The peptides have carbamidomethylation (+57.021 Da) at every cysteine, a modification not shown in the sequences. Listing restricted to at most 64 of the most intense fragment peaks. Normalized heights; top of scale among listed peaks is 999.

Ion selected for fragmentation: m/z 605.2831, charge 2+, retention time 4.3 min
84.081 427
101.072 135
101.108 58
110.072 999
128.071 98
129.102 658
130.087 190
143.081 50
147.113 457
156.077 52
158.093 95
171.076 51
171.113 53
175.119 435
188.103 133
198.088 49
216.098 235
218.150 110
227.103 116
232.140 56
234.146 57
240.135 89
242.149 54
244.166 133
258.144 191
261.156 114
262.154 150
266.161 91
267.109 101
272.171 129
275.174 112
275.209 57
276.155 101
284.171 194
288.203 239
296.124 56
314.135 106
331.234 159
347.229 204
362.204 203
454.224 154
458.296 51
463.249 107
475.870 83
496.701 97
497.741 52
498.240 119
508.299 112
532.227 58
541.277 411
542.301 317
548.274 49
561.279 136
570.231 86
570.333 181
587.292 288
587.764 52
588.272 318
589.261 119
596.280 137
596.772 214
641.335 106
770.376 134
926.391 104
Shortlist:
  NTSHETAANHK: firm, 99%
Mods: none
Chemical formula: C48H76N18O19
Calculated mass: 1208.5534 Da
Error: -1.5 ppm
Matched intensity: 42%
Backbone bonds with an ion: 6 of 10
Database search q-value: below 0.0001
Fragment ions: 110.072 -> H immonium; 129.102 -> y1-H2O; 147.113 -> y1; 84.081 -> K-NH3 immonium; 216.098 -> b2; 596.772 -> precursor-NH3++; 284.171 -> y2; 130.087 -> y1-NH3; 454.224 -> y8++; 596.280 -> precursor-H2O++; 770.376 -> y7; 188.103 -> a2; 641.335 -> y6; 926.391 -> b9; 266.161 -> y2-H2O; 101.108 -> K immonium; 532.227 -> b10++; 497.741 -> y9++; 198.088 -> b2-H2O

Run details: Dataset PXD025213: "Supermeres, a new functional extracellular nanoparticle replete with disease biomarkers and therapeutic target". Biological source: Homo sapiens. The digesting enzyme was trypsin. Acquisition: HCD on Q Exactive Plus.